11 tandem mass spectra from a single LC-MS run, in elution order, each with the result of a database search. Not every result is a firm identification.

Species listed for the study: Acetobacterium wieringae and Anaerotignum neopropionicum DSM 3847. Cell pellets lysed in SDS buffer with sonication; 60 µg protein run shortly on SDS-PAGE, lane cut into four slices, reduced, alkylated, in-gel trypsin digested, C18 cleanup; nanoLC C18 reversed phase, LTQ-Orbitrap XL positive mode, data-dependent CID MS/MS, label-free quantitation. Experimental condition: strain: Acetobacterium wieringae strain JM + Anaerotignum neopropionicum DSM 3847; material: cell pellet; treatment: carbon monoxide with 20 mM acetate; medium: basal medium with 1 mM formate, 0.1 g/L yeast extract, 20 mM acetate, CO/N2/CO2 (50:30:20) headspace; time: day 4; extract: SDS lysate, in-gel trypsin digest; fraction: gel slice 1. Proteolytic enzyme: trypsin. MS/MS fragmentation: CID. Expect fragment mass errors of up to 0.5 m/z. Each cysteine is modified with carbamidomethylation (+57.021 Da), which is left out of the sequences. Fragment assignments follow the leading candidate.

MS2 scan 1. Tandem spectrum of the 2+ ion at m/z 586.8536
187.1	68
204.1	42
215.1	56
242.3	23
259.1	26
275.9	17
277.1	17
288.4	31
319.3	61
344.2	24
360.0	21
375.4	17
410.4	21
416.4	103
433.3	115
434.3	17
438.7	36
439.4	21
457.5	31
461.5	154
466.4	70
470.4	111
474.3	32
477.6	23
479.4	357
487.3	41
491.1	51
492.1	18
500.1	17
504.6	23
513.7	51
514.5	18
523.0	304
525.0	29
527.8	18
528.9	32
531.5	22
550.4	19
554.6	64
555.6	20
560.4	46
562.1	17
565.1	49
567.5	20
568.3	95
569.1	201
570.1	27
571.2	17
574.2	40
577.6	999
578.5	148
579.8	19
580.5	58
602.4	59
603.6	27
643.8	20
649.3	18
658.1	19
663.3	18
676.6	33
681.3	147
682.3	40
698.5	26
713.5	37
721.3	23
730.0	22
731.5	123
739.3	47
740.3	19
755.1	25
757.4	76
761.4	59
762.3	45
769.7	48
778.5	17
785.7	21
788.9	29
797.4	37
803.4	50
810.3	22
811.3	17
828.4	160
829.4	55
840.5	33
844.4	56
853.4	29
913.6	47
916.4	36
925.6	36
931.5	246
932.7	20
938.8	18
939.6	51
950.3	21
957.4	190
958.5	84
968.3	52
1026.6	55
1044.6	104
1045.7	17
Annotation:
- 416.4: y3
- 602.4: y5
- 731.5: y6
- 844.4: y7
- 931.5: y8
- 1044.6: y9
- 523.0: y9^2
- 757.4: b7
- 577.6: prec-H2O^2
- 932.7: y8+i
- 1045.7: y9+i
Match: KLSIEADRLK (0.99)
Calculated mass: 1171.6925 Da | Explained intensity: 33% | Measured neutral mass: 1171.693 Da

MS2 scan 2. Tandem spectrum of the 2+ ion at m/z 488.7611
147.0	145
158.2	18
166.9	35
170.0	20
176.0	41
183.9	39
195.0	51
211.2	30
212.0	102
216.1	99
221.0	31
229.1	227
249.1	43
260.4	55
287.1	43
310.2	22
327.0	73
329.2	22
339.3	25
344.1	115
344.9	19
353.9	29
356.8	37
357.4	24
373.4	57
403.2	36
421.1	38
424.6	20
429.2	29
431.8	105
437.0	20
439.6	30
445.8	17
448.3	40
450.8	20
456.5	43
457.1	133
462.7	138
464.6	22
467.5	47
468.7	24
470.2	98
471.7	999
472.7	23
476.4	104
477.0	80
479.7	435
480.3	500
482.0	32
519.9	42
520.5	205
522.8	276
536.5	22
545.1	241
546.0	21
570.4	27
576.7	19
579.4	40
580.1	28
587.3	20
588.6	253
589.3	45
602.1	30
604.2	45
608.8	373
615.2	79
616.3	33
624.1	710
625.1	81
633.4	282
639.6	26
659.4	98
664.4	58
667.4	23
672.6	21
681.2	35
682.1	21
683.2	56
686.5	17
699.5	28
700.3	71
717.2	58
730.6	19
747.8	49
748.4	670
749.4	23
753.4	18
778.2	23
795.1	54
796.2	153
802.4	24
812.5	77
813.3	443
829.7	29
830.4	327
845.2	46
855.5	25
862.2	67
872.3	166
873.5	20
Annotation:
- 147.0: y1
- 813.3: y6
- 327.0: b2
- 604.2: b4
- 717.2: b5
- 830.4: b6
- 470.2: y4-NH3
- 700.3: b5-NH3
- 479.7: prec-H2O^2
Match: YYYNLIK (0.60) or something else (0.40)
Measured neutral mass: 975.508 Da

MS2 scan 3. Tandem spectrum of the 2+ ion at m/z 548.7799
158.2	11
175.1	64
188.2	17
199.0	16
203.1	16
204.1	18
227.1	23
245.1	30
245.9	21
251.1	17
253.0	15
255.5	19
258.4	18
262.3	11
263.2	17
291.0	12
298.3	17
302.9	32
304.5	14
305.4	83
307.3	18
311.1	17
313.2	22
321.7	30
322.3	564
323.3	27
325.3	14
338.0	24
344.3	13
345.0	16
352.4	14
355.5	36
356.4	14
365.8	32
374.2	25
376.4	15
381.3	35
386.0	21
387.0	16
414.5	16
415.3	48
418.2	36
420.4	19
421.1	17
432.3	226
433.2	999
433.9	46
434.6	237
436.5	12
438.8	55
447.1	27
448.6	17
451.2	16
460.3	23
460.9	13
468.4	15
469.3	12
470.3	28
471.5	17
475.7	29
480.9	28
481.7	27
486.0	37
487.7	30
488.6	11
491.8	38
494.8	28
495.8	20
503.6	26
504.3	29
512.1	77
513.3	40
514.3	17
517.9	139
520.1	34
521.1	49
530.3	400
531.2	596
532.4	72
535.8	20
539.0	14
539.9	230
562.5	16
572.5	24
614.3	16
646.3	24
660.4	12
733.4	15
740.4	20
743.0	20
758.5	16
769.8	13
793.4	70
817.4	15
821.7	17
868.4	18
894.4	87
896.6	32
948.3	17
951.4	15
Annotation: none made
Match: none found
Measured neutral mass: 1095.545 Da

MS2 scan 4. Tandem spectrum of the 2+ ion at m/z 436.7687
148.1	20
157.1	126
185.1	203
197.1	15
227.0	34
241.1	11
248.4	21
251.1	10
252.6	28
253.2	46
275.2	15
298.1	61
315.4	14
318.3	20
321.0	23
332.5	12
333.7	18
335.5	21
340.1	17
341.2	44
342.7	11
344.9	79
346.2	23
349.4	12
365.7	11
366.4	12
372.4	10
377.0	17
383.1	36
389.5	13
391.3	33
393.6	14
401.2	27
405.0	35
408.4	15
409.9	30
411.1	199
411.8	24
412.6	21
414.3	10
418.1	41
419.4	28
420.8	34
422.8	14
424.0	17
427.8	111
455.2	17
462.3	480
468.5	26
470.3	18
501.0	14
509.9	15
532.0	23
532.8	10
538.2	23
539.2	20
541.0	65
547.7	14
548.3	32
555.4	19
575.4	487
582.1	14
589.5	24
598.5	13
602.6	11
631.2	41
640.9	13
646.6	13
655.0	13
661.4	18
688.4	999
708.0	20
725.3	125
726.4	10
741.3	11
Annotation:
- 462.3: y4
- 575.4: y5
- 688.4: y6
- 344.9: y6^2
- 401.2: y7^2
- 185.1: b2
- 298.1: b3
- 411.1: b4
- 157.1: a2
- 427.8: prec-H2O^2
Match: ALIIPM(ox)AK (0.90)
Calculated mass: 871.5201 Da | Explained intensity: 66% | Measured neutral mass: 871.523 Da

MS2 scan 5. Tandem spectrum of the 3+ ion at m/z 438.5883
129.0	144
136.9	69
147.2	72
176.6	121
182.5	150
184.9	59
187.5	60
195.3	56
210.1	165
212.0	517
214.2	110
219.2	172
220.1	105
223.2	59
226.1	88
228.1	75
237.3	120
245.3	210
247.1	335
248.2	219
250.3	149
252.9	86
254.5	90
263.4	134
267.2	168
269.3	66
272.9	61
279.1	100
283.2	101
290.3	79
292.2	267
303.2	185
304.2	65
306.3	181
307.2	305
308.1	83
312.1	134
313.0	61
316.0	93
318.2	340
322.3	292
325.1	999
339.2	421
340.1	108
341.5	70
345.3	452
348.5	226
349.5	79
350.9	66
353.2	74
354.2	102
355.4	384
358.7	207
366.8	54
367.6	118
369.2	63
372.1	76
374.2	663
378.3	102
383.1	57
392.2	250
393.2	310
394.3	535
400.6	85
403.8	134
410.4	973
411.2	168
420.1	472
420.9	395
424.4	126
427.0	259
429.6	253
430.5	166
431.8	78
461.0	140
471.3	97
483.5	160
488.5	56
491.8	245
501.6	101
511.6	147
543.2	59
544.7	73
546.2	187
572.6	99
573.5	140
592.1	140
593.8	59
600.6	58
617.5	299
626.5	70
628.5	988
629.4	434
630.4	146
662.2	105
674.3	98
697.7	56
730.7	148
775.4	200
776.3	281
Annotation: none made
Match: no peptide assigned
Measured neutral mass: 1312.743 Da

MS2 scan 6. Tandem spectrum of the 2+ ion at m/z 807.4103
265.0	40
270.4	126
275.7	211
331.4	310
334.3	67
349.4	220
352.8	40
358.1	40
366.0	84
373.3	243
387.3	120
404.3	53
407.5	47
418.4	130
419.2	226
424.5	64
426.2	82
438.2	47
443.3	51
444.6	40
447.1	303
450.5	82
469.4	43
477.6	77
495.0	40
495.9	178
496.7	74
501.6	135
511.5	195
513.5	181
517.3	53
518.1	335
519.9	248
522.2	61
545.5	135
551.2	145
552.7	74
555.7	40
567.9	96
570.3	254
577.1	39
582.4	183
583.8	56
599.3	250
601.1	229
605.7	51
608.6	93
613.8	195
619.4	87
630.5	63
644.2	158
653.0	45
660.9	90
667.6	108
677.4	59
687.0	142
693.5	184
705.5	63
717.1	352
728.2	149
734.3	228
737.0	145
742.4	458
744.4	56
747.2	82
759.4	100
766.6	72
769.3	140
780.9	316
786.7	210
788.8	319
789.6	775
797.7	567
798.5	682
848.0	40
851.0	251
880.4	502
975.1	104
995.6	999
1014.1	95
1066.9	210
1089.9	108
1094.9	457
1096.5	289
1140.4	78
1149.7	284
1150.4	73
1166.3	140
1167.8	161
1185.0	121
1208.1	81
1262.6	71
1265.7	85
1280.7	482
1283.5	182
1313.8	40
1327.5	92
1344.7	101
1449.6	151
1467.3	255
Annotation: none made
Match: unknown
Measured neutral mass: 1612.806 Da

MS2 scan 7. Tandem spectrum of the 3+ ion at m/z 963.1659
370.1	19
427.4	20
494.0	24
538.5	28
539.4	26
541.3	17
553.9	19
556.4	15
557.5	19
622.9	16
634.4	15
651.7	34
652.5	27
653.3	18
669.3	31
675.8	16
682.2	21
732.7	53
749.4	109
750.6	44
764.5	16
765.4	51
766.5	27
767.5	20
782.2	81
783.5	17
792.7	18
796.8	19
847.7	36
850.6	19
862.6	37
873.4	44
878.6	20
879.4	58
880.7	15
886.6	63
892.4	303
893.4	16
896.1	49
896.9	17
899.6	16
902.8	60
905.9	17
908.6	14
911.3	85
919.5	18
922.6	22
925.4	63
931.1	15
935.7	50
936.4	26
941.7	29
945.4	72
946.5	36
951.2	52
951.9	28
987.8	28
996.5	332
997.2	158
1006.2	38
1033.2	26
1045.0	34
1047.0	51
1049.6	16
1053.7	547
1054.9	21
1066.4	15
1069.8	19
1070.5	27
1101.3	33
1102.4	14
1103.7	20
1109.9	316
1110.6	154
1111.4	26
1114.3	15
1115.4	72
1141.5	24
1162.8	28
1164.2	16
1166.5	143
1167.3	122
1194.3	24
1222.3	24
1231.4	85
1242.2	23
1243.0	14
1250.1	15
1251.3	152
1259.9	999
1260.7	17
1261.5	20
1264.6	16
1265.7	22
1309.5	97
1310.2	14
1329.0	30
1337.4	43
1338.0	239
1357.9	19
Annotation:
- 669.3: y6
- 1110.6: y10
- 1309.5: y24^2
- 941.7: b8
- 1070.5: b9
- 782.2: b13^2
- 996.5: b18^2
- 1109.9: b20^2
- 879.4: y8-NH3
Match: LRELFPGKEVYMVAGSDVVQNASSYK (0.45) or something else (0.55)
Measured neutral mass: 2886.476 Da

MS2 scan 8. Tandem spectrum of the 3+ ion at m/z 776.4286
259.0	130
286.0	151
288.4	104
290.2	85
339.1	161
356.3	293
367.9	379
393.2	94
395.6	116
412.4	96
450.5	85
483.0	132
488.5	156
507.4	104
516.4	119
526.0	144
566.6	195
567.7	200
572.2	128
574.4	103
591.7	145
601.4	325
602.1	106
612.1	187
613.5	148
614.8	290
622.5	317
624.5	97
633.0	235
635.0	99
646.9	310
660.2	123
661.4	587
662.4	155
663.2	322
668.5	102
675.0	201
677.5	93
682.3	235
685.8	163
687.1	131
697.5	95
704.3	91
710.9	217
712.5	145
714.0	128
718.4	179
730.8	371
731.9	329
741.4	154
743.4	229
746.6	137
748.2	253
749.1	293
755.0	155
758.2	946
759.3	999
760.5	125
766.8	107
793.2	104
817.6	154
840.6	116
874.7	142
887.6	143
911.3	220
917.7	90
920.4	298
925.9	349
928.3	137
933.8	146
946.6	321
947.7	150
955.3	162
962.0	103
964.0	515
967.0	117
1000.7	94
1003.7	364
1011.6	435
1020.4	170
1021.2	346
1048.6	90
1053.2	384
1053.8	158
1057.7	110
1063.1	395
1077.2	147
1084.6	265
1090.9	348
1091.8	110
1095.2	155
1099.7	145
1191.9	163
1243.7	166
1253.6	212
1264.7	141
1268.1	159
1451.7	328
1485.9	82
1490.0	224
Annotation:
- 288.4: y2
- 488.5: y4
- 601.4: y5
- 817.6: y7
- 946.6: y8
- 1243.7: y11
- 622.5: y11^2
- 687.1: y12^2
- 741.4: b6
- 840.6: b7
- 1084.6: b9
- 591.7: b10^2
- 920.4: b16^2
- 964.0: b17^2
- 1011.6: b18-H2O^2
- 1077.2: b19^2 or y19-H2O^2
- 947.7: y8+i
Match: RFQPVLVDEPTVEDTISILR (0.95)
Calculated mass: 2326.2533 Da | Explained intensity: 19% | Source protein: Chaperone protein ClpB (clpB, A0ABY6HJ26) | Measured neutral mass: 2326.264 Da

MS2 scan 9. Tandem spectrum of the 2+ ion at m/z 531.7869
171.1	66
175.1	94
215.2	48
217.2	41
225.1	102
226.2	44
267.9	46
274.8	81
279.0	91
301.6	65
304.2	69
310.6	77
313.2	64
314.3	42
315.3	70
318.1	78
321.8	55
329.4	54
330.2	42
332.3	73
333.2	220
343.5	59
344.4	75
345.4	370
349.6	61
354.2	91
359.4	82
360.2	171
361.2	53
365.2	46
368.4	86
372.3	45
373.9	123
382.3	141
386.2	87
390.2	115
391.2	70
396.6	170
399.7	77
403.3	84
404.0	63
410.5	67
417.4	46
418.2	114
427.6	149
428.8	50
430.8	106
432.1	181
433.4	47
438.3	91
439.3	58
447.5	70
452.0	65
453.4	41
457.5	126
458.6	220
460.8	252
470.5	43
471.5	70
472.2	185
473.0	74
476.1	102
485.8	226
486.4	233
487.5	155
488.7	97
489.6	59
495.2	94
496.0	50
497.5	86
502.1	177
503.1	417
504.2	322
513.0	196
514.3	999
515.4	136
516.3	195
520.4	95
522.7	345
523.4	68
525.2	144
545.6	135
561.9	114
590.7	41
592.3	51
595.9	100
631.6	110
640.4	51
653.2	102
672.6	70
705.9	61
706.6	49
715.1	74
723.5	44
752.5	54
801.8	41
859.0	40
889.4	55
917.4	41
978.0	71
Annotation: none made
Match: no confident match
Measured neutral mass: 1061.559 Da

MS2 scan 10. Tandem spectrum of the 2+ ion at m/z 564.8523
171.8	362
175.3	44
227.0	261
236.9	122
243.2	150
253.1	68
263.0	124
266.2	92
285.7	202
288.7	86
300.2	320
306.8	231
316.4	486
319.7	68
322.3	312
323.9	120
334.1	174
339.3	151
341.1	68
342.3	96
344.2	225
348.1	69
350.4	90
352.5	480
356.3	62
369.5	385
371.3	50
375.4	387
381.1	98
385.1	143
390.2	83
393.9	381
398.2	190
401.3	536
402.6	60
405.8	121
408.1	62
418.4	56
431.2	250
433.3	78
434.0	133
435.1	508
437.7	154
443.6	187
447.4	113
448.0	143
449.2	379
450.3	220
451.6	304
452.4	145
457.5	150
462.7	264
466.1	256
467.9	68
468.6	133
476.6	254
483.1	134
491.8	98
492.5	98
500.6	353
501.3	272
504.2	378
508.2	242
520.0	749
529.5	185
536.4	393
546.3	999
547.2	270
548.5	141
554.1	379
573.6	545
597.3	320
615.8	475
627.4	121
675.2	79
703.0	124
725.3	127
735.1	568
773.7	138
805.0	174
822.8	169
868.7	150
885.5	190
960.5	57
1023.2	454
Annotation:
- 175.3: y1
- 401.3: y3
- 573.6: y5
- 773.7: y7
- 500.6: y9^2
- 243.2: b2
- 356.3: b3
- 627.4: b6
Match: ELLSIATLLR (0.80) or something else (0.20)
Measured neutral mass: 1127.690 Da

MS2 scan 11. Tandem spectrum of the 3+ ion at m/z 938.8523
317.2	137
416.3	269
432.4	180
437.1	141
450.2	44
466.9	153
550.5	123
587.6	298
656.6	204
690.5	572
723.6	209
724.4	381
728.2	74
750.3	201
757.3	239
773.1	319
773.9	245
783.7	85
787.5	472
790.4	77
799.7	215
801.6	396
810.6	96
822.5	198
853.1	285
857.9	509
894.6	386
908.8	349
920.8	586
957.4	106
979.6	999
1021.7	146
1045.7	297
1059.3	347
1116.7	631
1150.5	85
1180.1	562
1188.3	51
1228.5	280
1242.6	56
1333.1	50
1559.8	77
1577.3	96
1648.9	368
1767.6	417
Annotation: none made
Match: not identified
Measured neutral mass: 2813.535 Da